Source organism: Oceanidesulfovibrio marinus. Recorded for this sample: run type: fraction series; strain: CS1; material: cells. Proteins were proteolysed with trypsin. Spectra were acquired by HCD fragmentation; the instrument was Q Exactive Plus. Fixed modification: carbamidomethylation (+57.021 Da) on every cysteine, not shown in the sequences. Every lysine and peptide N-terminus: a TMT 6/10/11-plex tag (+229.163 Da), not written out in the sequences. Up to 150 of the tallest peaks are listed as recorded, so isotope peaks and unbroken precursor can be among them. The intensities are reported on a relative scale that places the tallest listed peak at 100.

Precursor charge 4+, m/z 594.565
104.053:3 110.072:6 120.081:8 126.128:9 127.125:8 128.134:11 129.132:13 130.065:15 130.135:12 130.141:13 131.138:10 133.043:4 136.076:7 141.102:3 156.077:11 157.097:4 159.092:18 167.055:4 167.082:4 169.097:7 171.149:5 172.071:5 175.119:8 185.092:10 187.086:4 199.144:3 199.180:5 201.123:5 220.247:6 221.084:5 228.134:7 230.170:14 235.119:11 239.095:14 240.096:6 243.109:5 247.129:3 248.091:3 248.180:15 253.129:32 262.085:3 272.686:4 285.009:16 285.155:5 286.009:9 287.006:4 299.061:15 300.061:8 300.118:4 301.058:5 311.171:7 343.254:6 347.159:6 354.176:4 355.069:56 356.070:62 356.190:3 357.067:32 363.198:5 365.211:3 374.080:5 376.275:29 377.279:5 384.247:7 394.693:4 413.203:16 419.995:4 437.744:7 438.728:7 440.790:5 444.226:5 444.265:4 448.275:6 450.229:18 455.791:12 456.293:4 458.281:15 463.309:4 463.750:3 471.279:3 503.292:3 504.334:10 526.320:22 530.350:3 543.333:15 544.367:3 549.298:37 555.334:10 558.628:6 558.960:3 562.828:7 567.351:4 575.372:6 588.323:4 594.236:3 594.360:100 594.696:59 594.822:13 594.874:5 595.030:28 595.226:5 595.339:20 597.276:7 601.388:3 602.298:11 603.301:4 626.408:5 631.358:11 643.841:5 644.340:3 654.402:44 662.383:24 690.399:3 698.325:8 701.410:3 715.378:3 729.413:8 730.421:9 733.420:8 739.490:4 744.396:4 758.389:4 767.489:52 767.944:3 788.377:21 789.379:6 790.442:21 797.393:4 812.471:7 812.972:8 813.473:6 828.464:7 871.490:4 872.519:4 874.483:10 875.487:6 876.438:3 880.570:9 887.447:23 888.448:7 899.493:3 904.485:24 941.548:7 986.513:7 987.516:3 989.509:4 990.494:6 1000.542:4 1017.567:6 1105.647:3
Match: DVVWM[Oxidation]NVPSIDPSDAQK [90%]
Elemental formula: C99[13C]8H169N23[15N]2O33S
Calculated mass: 2374.2244 Da
Matched intensity: 15%
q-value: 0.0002
Taxon: Oceanidesulfovibrio marinus
Residues whose order the peaks leave open: D1-V2, M5-N6, P8-I10, P12-S13
Identified fragments:
y(1)	376.275
immonium W	159.092
b(3)	543.333
whole tag	230.170
tag reporter	130.141
tag reporter	129.132
tag reporter	130.135
tag reporter	128.134
y(6)	874.483
y(2)	504.334
tag reporter	131.138
tag reporter	126.128
tag reporter	127.125
b(4)	729.413
y(6)^2	437.744
b(6)	990.494
y(3)	575.372
y(6) iso1	875.487
y(10)^2	643.841
y(1) iso1	377.279
b(2)	444.265
y(7)	989.509
y(10)^2 iso1	644.340
y(4)	690.399
immonium M	104.053